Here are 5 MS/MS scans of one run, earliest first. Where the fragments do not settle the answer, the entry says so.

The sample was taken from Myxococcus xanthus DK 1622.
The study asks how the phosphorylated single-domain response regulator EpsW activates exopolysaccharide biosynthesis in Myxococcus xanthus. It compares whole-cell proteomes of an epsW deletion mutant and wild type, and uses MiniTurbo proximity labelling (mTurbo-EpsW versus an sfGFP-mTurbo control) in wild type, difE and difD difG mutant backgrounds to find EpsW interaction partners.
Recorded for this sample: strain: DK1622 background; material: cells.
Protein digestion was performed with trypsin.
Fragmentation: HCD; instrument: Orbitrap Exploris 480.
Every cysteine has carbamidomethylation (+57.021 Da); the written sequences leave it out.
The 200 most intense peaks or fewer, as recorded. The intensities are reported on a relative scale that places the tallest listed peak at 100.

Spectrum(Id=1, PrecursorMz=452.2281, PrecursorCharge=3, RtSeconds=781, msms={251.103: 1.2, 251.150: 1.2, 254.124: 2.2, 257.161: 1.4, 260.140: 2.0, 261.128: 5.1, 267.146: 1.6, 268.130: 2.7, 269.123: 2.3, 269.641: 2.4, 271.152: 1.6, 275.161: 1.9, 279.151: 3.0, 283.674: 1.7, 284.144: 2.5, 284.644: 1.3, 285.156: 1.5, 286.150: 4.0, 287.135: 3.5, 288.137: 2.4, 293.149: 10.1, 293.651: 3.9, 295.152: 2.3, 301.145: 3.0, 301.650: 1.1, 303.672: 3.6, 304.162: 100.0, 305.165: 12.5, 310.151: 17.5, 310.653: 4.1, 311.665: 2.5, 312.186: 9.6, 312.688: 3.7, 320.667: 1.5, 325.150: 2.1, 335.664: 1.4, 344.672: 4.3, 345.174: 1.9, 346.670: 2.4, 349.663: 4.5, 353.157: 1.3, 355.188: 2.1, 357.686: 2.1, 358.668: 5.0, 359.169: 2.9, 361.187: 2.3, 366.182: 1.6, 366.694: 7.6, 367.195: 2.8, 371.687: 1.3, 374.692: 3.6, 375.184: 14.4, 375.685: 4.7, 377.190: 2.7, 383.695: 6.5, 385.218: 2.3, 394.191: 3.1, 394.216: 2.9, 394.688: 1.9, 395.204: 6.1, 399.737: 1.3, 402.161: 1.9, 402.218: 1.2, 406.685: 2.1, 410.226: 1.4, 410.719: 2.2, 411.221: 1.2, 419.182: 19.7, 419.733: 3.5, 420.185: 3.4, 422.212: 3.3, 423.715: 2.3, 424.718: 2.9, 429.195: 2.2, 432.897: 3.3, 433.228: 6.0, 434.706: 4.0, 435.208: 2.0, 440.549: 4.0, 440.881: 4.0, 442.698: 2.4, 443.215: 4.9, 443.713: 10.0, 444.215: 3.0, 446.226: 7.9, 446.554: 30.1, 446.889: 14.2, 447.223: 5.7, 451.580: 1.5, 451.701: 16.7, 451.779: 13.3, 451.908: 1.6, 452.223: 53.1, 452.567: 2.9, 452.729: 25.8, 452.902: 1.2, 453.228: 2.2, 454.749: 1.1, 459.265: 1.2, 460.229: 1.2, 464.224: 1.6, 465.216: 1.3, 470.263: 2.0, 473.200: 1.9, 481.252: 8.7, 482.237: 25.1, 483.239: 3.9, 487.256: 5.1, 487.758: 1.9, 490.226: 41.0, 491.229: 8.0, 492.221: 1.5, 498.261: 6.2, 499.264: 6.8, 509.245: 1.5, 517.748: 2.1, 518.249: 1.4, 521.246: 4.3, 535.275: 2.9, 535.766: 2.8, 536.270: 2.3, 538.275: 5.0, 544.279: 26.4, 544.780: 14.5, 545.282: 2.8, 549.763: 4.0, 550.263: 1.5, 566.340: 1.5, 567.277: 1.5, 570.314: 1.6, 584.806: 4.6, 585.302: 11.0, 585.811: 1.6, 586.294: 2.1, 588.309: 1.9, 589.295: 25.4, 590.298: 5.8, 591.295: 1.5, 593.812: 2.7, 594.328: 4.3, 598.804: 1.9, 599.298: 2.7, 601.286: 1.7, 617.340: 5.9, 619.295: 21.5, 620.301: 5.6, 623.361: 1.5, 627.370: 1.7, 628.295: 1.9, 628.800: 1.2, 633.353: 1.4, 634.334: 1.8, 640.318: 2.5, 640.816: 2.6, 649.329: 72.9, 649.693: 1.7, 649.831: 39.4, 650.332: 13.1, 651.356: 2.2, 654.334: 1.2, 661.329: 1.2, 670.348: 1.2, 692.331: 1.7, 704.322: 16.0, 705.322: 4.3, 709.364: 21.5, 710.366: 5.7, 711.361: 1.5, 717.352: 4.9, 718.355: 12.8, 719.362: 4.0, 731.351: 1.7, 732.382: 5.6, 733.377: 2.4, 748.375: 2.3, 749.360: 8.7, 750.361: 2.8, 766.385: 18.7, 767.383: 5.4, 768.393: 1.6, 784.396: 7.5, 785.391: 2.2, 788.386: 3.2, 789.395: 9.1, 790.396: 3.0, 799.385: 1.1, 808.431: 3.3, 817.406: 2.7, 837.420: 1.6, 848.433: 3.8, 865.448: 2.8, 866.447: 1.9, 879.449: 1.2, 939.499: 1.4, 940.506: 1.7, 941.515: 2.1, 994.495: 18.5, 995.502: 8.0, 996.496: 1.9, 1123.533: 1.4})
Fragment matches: none
Ranking: no peptide assigned

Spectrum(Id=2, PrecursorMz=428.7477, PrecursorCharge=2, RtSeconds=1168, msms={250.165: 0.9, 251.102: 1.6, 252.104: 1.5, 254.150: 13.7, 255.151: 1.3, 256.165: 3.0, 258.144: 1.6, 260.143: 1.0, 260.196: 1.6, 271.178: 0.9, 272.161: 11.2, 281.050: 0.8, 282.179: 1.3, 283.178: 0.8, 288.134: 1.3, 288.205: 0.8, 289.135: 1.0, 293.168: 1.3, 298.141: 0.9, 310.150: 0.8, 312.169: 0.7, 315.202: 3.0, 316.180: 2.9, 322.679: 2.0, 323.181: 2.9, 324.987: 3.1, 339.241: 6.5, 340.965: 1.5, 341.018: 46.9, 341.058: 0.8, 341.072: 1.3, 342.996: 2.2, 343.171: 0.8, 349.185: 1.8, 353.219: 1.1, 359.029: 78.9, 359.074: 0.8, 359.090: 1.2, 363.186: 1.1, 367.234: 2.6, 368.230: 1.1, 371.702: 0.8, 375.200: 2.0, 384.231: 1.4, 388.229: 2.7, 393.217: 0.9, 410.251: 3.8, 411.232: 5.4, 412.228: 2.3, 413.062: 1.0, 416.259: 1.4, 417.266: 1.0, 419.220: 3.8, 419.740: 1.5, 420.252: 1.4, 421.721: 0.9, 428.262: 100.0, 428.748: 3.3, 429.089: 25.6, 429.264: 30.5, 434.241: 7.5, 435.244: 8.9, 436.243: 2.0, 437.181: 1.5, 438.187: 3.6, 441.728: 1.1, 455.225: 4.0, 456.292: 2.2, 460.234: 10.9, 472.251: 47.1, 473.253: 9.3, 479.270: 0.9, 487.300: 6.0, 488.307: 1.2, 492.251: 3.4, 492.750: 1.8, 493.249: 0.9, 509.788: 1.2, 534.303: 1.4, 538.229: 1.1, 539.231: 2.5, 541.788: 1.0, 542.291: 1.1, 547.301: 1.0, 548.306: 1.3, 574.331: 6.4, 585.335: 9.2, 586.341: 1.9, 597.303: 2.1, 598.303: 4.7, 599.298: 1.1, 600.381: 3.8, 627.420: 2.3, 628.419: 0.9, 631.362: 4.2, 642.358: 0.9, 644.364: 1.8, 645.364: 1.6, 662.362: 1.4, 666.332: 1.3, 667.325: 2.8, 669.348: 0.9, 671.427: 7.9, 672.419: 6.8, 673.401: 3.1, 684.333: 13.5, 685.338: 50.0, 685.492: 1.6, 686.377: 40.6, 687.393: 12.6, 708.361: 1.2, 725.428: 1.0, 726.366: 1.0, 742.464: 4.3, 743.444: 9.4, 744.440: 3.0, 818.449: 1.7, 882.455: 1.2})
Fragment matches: b3-H2O at 254.150, b3-H2O M+1 at 255.151, b3 at 272.161, y5 2+ at 293.168, int(PEA) at 298.141, b4-H2O at 367.234, y3 at 375.200, precursor-H2O 2+ at 419.740, precursor 2+ at 428.748, y4-NH3 at 455.225, y4 at 472.251, y4 M+1 at 473.253, y5 at 585.335, y5 M+1 at 586.341, y6-NH3 at 669.348, y6 at 686.377
Ranking:
1) GITLPEAR - weak

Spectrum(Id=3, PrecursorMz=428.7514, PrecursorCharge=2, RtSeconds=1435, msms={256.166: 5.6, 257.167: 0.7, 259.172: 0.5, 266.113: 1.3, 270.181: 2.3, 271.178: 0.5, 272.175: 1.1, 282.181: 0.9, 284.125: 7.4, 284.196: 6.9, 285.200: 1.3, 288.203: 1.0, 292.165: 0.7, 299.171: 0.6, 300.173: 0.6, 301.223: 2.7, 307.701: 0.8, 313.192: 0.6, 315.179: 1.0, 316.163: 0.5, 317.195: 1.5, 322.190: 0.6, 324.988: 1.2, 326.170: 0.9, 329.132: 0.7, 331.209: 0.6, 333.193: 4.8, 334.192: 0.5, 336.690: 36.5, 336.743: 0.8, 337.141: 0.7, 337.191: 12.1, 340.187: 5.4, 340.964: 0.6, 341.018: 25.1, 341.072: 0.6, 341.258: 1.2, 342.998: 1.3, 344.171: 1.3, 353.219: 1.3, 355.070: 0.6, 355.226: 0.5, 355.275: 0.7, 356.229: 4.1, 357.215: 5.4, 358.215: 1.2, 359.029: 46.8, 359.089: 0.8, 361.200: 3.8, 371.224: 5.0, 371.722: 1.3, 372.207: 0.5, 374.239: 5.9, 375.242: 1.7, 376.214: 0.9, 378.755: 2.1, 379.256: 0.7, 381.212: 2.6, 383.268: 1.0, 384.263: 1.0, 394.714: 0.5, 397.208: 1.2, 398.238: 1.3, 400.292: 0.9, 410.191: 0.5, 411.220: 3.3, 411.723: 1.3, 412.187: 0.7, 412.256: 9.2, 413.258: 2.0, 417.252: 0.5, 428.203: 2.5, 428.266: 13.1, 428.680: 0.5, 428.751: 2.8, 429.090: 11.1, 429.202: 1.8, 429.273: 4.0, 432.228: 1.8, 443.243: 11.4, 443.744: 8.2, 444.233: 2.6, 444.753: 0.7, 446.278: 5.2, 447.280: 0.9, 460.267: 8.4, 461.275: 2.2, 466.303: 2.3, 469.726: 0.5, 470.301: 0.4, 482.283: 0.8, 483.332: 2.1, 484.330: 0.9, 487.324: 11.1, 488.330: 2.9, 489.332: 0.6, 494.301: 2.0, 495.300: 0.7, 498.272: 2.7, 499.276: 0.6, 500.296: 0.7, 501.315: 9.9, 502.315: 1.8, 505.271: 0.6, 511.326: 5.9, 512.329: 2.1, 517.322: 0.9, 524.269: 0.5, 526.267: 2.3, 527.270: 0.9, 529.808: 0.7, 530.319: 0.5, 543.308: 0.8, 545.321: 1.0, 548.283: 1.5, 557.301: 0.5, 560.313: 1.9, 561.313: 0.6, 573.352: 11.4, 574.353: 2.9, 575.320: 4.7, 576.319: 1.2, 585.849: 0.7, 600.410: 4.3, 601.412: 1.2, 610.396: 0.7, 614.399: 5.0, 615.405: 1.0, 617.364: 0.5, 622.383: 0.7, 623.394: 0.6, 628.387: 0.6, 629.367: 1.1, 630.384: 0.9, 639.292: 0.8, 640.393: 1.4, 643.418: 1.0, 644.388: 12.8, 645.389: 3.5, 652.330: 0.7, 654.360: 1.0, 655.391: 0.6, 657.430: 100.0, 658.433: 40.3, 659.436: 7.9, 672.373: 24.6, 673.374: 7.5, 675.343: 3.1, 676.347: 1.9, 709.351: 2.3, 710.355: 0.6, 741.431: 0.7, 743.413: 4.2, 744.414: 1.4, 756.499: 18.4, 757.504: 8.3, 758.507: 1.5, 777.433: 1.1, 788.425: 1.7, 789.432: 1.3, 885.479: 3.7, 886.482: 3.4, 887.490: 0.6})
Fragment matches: b3 at 282.181, y2-NH3 at 316.163, y2 at 333.193, y2 M+1 at 334.192, y5 2+ at 336.690, y5 2+ M+1 at 337.191, y6 2+ at 372.207, b4 at 411.220, y3-H2O at 428.266, precursor 2+ at 428.751, y3 at 446.278, y3 M+1 at 447.280, y4 at 575.320, y4 M+1 at 576.319, y5-H2O at 654.360, y5 at 672.373, y5 M+1 at 673.374, y6 at 743.413, y6 M+1 at 744.414
Ranking:
1) LAPELWK - strong
Likely interfering peptide: VVGLLQVK, charge 2, m/z 428.29; its peaks: b3 at 256.166, y3 at 374.239, y4 at 487.324, y5 at 600.410, b6 at 610.396, y6 at 657.430, y7 at 756.499

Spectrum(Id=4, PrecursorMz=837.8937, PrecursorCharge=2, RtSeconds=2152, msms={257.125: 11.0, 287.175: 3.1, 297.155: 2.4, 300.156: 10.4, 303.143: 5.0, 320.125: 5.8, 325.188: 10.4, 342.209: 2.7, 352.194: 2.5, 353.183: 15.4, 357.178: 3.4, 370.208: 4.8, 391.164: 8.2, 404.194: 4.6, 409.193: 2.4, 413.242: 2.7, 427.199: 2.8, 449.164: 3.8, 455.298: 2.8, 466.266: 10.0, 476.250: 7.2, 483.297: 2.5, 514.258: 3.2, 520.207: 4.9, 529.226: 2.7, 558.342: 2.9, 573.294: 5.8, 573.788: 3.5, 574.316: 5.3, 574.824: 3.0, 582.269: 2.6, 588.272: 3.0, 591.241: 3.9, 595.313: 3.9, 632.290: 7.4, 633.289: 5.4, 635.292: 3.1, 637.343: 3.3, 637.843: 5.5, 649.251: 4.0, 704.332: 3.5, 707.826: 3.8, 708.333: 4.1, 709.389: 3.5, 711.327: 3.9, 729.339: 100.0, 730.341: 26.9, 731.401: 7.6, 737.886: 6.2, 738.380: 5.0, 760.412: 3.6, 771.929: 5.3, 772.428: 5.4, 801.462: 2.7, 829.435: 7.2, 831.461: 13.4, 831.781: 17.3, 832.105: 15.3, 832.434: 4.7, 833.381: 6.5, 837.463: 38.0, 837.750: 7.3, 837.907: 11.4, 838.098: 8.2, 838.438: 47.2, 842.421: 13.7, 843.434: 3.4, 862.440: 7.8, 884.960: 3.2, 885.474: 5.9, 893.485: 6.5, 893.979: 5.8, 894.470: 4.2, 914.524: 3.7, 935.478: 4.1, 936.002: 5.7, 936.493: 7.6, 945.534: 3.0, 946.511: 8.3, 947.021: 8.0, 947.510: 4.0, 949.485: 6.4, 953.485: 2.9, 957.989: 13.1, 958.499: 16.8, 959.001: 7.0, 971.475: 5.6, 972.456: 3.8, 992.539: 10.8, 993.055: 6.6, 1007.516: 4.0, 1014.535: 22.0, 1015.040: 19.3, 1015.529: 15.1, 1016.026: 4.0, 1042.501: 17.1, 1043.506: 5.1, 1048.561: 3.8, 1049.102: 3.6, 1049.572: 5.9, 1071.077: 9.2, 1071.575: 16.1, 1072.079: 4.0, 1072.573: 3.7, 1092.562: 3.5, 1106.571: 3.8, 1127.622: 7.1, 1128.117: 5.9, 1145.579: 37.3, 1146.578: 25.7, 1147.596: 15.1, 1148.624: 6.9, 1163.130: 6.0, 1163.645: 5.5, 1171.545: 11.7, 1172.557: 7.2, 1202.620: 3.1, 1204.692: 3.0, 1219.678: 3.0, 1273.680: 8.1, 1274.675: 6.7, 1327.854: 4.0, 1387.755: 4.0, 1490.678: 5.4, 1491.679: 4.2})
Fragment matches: none
Ranking: unknown

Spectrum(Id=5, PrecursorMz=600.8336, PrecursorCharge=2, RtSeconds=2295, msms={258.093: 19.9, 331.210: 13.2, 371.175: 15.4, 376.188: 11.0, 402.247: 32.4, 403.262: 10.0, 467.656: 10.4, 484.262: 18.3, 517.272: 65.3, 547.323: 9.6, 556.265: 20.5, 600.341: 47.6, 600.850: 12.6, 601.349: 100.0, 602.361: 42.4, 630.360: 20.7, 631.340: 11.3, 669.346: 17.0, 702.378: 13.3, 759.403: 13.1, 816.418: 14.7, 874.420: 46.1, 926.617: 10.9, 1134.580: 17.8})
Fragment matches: none
Ranking: unknown
A peptide near this m/z would explain some peaks: NAPCIIFIDEIDAVGR, charge 3, m/z 601.64; its peaks: y3 at 331.210, y4 at 402.247, y5 at 517.272, y6 at 630.360, y7 at 759.403, y8 at 874.420, y10 at 1134.580